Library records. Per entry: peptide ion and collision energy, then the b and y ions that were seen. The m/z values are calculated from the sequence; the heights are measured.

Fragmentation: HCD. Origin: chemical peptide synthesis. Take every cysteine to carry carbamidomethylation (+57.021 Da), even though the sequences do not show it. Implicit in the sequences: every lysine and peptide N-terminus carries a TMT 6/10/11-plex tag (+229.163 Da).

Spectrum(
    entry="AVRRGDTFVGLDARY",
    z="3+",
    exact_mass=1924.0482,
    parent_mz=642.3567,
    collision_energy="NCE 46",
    mz=[182.081, 278.692, 301.207, 338.182, 356.743, 385.253, 400.276, 409.219, 442.767, 493.291, 524.246, 556.377, 566.825, 616.359, 644.870, 694.352, 701.412, 758.925, 793.420, 940.489, 1041.536],
    intensity=[13, 2, 20, 5, 12, 9, 13, 100, 15, 3, 3, 5, 5, 3, 8, 10, 3, 8, 4, 2, 5],
    label=["y1", "b3(2+)", "b1", "y2", "b4(2+)", "b5(2+)", "b2", "y3", "b6(2+)", "b7(2+)", "y4", "b3", "b8(2+)", "b9(2+)", "b10(2+)", "y6", "b11(2+)", "b12(2+)", "y7", "y8", "y9"]
)

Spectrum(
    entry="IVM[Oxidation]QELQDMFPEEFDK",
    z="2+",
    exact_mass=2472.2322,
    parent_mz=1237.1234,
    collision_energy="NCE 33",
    mz=[343.254, 376.276, 442.323, 491.303, 589.358, 638.371, 717.417, 767.414, 846.459, 959.543, 993.509, 1087.602, 1140.578, 1202.629, 1271.618, 1333.669, 1386.645, 1480.738, 1514.703, 1627.787, 1756.830],
    intensity=[43, 100, 43, 16, 10, 22, 7, 18, 16, 10, 81, 7, 19, 16, 22, 5, 10, 9, 5, 4, 1],
    label=["b1", "y1", "b2", "y2", "b3", "y3", "b4", "y4", "b5", "b6", "y6", "b7", "y7", "b8", "y8", "b9", "y9", "b10", "y10", "y11", "y12"]
)

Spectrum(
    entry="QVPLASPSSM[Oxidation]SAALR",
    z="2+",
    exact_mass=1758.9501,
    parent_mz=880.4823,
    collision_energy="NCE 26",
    mz=[175.119, 358.229, 457.297, 667.434, 738.471, 825.503, 935.461, 1022.494, 1093.531, 1303.667, 1402.736],
    intensity=[6, 50, 100, 6, 17, 11, 11, 11, 6, 67, 11],
    label=["y1", "b1", "b2", "b4", "b5", "b6", "y9", "y10", "y11", "y13", "y14"]
)

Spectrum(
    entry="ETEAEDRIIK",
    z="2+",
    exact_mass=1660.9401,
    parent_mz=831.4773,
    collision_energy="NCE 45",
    mz=[359.213, 376.276, 437.290, 460.260, 489.360, 530.759, 537.329, 589.303, 602.444, 660.340, 758.545, 789.383, 873.572, 904.410, 1060.511, 1073.652, 1202.694, 1286.679, 1303.742],
    intensity=[73, 100, 10, 35, 62, 23, 10, 82, 40, 44, 60, 39, 24, 74, 17, 15, 5, 8, 14],
    label=["b1", "y1", "y5(2+)", "b2", "y2", "b7(2+)", "y7(2+)", "b3", "y3", "b4", "y4", "b5", "y5", "b6", "b7", "y7", "y8", "b9", "y9"]
)

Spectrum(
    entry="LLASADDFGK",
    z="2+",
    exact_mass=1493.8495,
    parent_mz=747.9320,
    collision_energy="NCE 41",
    mz=[343.254, 376.276, 433.297, 456.338, 527.375, 580.366, 614.407, 685.445, 695.393, 800.472, 810.419, 881.457, 915.498, 968.489, 1039.526, 1062.567, 1119.588, 1152.610],
    intensity=[100, 19, 29, 55, 30, 43, 17, 4, 21, 11, 7, 6, 18, 9, 8, 2, 1, 6],
    label=["b1", "y1", "y2", "b2", "b3", "y3", "b4", "b5", "y4", "b6", "y5", "y6", "b7", "y7", "y8", "b8", "b9", "y9"]
)

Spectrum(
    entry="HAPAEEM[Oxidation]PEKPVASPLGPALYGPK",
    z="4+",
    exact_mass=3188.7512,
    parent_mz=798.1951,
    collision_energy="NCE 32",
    mz=[237.168, 265.679, 268.163, 303.682, 347.210, 367.229, 368.203, 376.276, 432.724, 438.266, 439.271, 473.328, 487.797, 506.242, 516.308, 530.350, 532.281, 597.655, 606.356, 619.290, 650.345, 682.696, 693.413, 720.391, 735.399, 739.398, 771.749, 776.113, 795.428, 797.919, 806.497, 846.445, 864.441, 877.534, 887.477, 895.979, 931.498, 974.587, 975.014, 1011.477, 1023.540, 1031.609, 1080.082, 1090.148, 1108.593, 1192.638, 1237.572, 1241.745, 1249.180],
    intensity=[10, 2, 8, 1, 2, 9, 3, 17, 14, 21, 3, 63, 8, 26, 2, 100, 4, 3, 4, 2, 9, 3, 82, 5, 6, 7, 4, 1, 3, 87, 16, 1, 10, 4, 1, 14, 24, 10, 39, 10, 2, 5, 22, 2, 42, 9, 1, 1, 3],
    label=["y2(2+)", "y3(2+)", "b3(2+)", "b4(2+)", "y4(2+)", "b1", "b5(2+)", "y1", "b6(2+)", "b2", "y6(2+)", "y2", "y7(2+)", "b7(2+)", "y8(2+)", "y3", "b10(3+)", "b12(3+)", "b4", "b9(2+)", "b14(3+)", "b15(3+)", "y4", "b16(3+)", "b5", "b17(3+)", "b18(3+)", "y18(3+)", "b19(3+)", "b10(2+)", "y5", "b11(2+)", "b6", "y6", "b21(3+)", "b12(2+)", "b13(2+)", "y7", "b14(2+)", "b7", "b15(2+)", "y8", "b16(2+)", "y17(2+)", "b17(2+)", "b19(2+)", "b9", "y10", "b20(2+)"]
)

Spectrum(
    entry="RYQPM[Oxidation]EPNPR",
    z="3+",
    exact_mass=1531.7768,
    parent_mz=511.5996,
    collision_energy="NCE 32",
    mz=[175.119, 193.639, 242.137, 272.172, 275.171, 339.200, 386.215, 386.271, 387.727, 428.703, 461.244, 483.267, 525.766, 549.335, 574.292, 612.310, 631.313, 677.393, 679.840, 759.345, 856.398],
    intensity=[12, 8, 8, 17, 6, 18, 2, 3, 4, 13, 5, 100, 29, 18, 3, 21, 30, 5, 3, 4, 9],
    label=["y1", "b1(2+)", "y4(2+)", "y2", "b2(2+)", "b3(2+)", "y3", "b1", "b4(2+)", "y7(2+)", "b5(2+)", "y4", "b6(2+)", "b2", "b7(2+)", "y5", "b8(2+)", "b3", "b9(2+)", "y6", "y7"]
)

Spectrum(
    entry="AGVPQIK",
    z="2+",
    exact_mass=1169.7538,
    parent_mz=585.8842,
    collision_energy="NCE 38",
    mz=[301.207, 357.739, 358.229, 376.276, 457.297, 489.360, 617.418, 682.409, 714.471, 795.493, 813.540, 870.561],
    intensity=[15, 4, 44, 34, 76, 19, 5, 12, 100, 5, 4, 10],
    label=["b1", "y4(2+)", "b2", "y1", "b3", "y2", "y3", "b5", "y4", "b6", "y5", "y6"]
)

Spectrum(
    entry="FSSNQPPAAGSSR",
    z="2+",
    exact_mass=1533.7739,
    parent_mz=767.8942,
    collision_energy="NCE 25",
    mz=[175.119, 377.239, 406.204, 464.271, 477.242, 551.303, 645.331, 665.346, 742.384, 793.404, 870.443, 984.486, 1058.547, 1071.518, 1129.584, 1158.550, 1273.637, 1360.669],
    intensity=[15, 30, 10, 10, 10, 5, 10, 15, 95, 100, 10, 10, 15, 15, 10, 35, 5, 5],
    label=["y1", "b1", "y4", "b2", "y5", "b3", "y7", "b4", "y8", "b5", "y9", "y10", "b8", "y11", "b9", "y12", "b11", "b12"]
)

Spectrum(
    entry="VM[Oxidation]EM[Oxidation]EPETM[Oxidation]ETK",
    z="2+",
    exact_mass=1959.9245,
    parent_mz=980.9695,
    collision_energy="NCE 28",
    mz=[329.239, 376.276, 476.274, 477.323, 540.776, 605.317, 606.366, 752.352, 753.401, 816.854, 854.449, 881.395, 1080.544, 1107.490, 1208.538, 1209.587, 1355.573, 1356.622, 1484.616],
    intensity=[100, 74, 30, 81, 5, 39, 22, 15, 26, 12, 29, 68, 58, 13, 2, 10, 3, 8, 4],
    label=["b1", "y1", "b2", "y2", "y7(2+)", "b3", "y3", "b4", "y4", "y11(2+)", "y5", "b5", "y7", "b7", "b8", "y8", "b9", "y9", "b10"]
)

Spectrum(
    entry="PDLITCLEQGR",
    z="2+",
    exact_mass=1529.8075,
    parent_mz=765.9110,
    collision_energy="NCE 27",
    mz=[175.119, 232.140, 360.199, 442.250, 489.242, 555.334, 602.326, 668.418, 762.356, 769.466, 863.404, 929.496, 976.488, 1042.580, 1089.572, 1171.623, 1204.599, 1299.682, 1356.703],
    intensity=[11, 3, 42, 100, 4, 14, 3, 22, 5, 10, 16, 6, 11, 6, 41, 19, 2, 3, 4],
    label=["y1", "y2", "y3", "b2", "y4", "b3", "y5", "b4", "y6", "b5", "y7", "b6", "y8", "b7", "y9", "b8", "y10", "b9", "b10"]
)

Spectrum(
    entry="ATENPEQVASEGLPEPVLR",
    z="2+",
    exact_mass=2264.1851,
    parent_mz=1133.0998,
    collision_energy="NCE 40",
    mz=[175.119, 288.203, 301.207, 387.271, 402.255, 484.324, 531.298, 613.367, 645.341, 710.420, 742.393, 823.504, 871.436, 880.525, 999.494, 1009.568, 1096.600, 1098.563, 1167.637, 1169.600, 1256.632, 1266.705, 1385.675, 1394.764, 1442.696, 1523.806, 1555.780, 1620.859, 1734.902, 1863.945, 1964.992],
    intensity=[48, 7, 57, 2, 41, 100, 67, 2, 81, 34, 9, 6, 26, 45, 32, 8, 14, 15, 24, 11, 3, 14, 3, 13, 6, 5, 2, 26, 7, 2, 3],
    label=["y1", "y2", "b1", "y3", "b2", "y4", "b3", "y5", "b4", "y6", "b5", "y7", "b6", "y8", "b7", "y9", "y10", "b8", "y11", "b9", "b10", "y12", "b11", "y13", "b12", "y14", "b13", "y15", "y16", "y17", "y18"]
)